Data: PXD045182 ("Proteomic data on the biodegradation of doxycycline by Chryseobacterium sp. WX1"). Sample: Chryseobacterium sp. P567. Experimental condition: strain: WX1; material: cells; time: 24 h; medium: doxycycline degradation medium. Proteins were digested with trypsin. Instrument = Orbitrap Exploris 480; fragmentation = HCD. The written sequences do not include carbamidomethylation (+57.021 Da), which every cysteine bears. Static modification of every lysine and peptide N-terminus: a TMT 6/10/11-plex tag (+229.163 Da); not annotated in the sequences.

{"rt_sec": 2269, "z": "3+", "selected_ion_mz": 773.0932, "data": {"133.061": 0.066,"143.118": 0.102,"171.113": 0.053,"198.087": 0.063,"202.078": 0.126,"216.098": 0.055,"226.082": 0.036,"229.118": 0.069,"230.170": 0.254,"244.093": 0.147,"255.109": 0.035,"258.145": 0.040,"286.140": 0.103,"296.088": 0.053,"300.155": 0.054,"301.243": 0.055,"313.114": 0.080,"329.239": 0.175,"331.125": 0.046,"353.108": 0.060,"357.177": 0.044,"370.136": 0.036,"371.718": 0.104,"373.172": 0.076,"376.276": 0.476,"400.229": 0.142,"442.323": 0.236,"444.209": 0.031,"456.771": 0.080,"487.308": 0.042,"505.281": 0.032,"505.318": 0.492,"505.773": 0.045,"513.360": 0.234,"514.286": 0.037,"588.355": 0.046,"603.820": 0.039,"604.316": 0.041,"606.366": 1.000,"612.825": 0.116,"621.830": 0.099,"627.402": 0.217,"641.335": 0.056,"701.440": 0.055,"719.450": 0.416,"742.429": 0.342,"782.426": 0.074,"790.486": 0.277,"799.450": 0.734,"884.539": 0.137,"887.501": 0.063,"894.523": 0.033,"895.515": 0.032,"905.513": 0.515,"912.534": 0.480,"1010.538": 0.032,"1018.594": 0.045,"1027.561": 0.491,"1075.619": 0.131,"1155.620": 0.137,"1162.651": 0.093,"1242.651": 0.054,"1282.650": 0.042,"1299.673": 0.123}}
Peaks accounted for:
y1	376.276
y2	505.318
y3	606.366
y4	719.450
y5	790.486
y6	905.513
y7	1018.594
y8	1075.619
y9	1162.651
b1	329.239
b2	442.323
b3	513.360
b4	627.402
b5	742.429
b6	799.450
b7	912.534
b8	1027.561
b9	1155.620
b10	1242.651
b11	1299.673
y2-H2O	487.308
y3-H2O	588.355
y4-H2O	701.440
y6-H2O	887.501
b6-NH3	782.426
b7-H2O	894.523
b7-NH3	895.515
b8-NH3	1010.538
b11-NH3	1282.650
a1	301.243
a7	884.539
internal GL-CO	143.118
internal GL	171.113
internal QS-H2O	198.087
internal QS	216.098
internal LD	229.118
internal DQ	244.093
internal SGI	258.145
internal DGL	286.140
internal IDA	300.155
internal DQS-H2O	313.114
internal DQS	331.125
internal LDQ	357.177
internal SGID	373.172
internal LDQS	444.209
cleaved tag	230.170
Candidates, best first: {"VLANDGLDQSGIDALTEK": "high, 99%"}
Molecular formula: C94[13C]8H171N23[15N]2O35
Monoisotopic mass: 2316.2579 Da
Error: -0.0 ppm
Share of listed intensity explained: 88%
Bonds covered: 17 of 17
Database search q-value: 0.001
Neutral mass: 2316.258 Da